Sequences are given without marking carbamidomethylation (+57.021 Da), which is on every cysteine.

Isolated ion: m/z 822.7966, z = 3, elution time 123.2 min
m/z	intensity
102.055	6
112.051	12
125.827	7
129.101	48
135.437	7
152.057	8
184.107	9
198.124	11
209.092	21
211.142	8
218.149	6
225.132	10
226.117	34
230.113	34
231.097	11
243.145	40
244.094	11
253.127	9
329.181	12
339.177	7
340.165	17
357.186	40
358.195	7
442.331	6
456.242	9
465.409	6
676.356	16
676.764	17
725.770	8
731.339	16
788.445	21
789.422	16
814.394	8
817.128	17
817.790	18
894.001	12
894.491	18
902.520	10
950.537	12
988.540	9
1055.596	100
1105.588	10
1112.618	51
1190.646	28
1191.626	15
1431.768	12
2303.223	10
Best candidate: NKNPLIILESADKQLLGQICAK
How sure: 90%
Also possible: none
PTMs: only the fixed ones; Calculated monoisotopic mass: 2465.3676 Da; Matched intensity: 58%; Backbone bonds with an ion: 9 of 21; Source protein: Large ribosomal subunit protein uL6 (rplF, A6LEH6)
Explained peaks:
y2 +AK	218.149
y6	676.356
y7 +L	789.422
y8 +L	902.520
y13	1431.768
y16++ +ILE	894.001
y17++ +I	950.537
y19++ +PL	1055.596
y20++ +N	1112.618
b2 +NK	243.145
b3 +N	357.186
y1-H2O	129.101
b2-H2O	225.132
b2-NH3	226.117
b3-H2O	339.177
b3-NH3	340.165
b21-NH3	2303.223
precursor-NH3+++	817.128
internal PL	211.142
E immonium	102.055

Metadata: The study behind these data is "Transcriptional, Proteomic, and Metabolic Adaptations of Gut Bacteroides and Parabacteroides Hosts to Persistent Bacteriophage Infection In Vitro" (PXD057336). The proteins were cleaved with trypsin. Mass spectrometer Orbitrap Exploris 480, fragmentation HCD.